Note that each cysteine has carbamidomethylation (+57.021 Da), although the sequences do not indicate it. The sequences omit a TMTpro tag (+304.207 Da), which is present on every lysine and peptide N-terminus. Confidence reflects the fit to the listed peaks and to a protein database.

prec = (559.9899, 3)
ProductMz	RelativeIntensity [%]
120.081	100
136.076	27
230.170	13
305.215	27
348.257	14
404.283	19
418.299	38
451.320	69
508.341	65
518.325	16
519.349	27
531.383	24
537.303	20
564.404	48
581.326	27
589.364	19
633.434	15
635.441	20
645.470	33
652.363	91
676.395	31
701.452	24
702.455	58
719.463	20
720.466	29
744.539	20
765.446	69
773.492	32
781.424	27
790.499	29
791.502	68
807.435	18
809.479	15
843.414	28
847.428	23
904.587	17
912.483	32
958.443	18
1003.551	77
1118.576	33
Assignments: 451.320 y1 +K | 564.404 y2 +L | 635.441 y3 +A | 581.326 b2 +FE | 652.363 b3 +A | 765.446 b4 +I | 912.483 b5 +M[+15.9949] | 120.081 F immonium | 305.215 cleaved tag
Assignment: FEAIM[+15.9949]MALK
Match confidence: high, 90%
Other candidates: FEAIMM[+15.9949]ALK (very low, 10%)
The doubt is over which residue is modified.
Theoretical neutral mass: 1676.9491 Da | Precursor error: -0.7 ppm | Matched intensity: 35% | Backbone bonds with an ion: 7 of 8 | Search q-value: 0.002 | Protein match: Potassium channel tetramerization domain containing 4 (Kctd4, D3ZXL9) | Protein positions: 225-233 | Protein's organism: Rattus norvegicus | Order not shown by the fragments: F1-E2

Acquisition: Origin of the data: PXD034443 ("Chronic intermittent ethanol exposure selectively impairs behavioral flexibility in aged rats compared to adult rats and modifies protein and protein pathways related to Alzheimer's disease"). Taxon: Rattus norvegicus. The sample: material: hippocampus; time: aged (70 weeks old at start); tmt mix: ethanol gavage and water gavage rats; fraction: 5. Digest: trypsin. MS/MS acquired on Q Exactive HF.